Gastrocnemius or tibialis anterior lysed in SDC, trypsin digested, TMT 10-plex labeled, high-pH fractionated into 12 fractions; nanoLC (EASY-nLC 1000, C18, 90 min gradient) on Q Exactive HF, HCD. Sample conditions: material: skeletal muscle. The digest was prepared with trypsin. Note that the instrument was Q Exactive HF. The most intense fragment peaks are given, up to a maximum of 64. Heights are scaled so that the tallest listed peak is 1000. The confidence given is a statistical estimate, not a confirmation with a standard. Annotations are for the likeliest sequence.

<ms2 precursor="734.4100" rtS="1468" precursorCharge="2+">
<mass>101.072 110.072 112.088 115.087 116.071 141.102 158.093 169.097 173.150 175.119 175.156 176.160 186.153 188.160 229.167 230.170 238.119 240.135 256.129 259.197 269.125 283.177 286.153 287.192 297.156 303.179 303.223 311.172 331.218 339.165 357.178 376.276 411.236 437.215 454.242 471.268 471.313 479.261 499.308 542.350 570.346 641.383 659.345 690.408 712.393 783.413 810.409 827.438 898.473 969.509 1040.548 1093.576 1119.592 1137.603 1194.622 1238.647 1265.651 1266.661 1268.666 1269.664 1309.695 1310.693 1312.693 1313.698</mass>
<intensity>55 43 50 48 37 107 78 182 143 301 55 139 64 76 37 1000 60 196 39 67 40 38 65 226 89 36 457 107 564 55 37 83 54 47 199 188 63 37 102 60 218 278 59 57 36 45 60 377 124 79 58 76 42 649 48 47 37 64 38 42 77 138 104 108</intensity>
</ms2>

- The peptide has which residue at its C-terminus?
  Arginine, R.

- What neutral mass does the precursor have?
  Computed: 1466.805 Da. Method: (m/z − 1.00728) × 2.

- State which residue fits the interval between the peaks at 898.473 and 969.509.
  A residue mass of 71.037, that of alanine (A), matches the observed gap of 71.036.

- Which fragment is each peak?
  {"175.119": "y1 +R", "303.179": "y2 +Q", "471.268": "y4 +PA", "659.345": "y6 +ST", "827.438": "y8 +PA", "898.473": "y9 +A", "969.509": "y10 +A", "1040.548": "y11 +A", "1137.603": "y12 +P", "331.218": "b1 +(+229.16)-T", "499.308": "b3 +PA", "570.346": "b4 +A", "641.383": "b5 +A", "158.093": "y1-NH3", "286.153": "y2-NH3", "454.242": "y4-NH3", "810.409": "y8-NH3", "1119.592": "y12-H2O", "303.223": "a1", "471.313": "a3", "542.350": "a4", "141.102": "int(PA-CO)", "169.097": "int(PA)", "238.119": "int(PAS-H2O)", "240.135": "int(PAA)", "256.129": "int(PAS)", "297.156": "int(PAQ)", "311.172": "int(PAAA)", "357.178": "int(PAST)", "479.261": "int(PAAAPA)", "101.072": "imm(Q)", "112.088": "imm(R-NH3)", "230.170": "whole tag"}

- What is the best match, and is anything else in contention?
  (+229.16)-TPAAAPASTPAQR, 0.99